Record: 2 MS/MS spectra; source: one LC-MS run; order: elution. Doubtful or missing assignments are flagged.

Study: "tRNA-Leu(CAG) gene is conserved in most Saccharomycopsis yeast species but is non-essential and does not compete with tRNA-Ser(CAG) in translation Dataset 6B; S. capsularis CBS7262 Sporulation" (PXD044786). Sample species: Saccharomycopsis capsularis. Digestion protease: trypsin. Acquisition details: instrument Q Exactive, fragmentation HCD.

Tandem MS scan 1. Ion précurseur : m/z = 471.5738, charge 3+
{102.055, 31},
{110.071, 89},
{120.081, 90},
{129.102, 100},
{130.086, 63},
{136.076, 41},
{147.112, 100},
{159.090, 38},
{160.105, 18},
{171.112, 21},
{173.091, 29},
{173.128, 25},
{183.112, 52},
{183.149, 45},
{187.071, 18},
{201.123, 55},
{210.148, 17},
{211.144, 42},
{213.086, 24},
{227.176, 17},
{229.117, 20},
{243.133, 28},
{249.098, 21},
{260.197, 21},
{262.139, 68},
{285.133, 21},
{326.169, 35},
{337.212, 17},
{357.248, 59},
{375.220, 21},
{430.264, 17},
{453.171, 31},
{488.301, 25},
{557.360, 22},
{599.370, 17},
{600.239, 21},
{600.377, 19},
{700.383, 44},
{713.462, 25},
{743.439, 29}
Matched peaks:
102.06 → imm. E
110.07 → imm. H
120.08 → imm. F
129.10 → y1-H2O+
130.09 → y1-NH3+
147.11 → y1+
171.11 → b2+
262.14 → y2+
326.17 → internal-PDL
375.22 → y3+
453.17 → internal-GEEH
488.30 → y4+
700.38 → y6+
Peptide candidates:
* LGEEHFPDLIDK | fairly high, 95%
Modified residues: none
Share of listed intensity explained: 49%
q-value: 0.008

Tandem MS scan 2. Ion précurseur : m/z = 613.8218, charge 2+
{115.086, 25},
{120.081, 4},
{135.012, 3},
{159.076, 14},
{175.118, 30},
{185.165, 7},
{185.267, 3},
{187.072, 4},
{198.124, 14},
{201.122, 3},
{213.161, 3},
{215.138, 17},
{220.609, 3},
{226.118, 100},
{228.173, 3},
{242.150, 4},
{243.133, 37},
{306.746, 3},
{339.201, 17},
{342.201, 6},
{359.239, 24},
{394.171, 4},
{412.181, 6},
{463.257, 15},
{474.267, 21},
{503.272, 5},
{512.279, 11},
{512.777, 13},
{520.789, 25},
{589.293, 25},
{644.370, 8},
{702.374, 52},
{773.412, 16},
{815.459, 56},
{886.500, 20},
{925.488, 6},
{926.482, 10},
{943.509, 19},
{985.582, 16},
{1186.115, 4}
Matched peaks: no assignments
Peptide candidates: not identified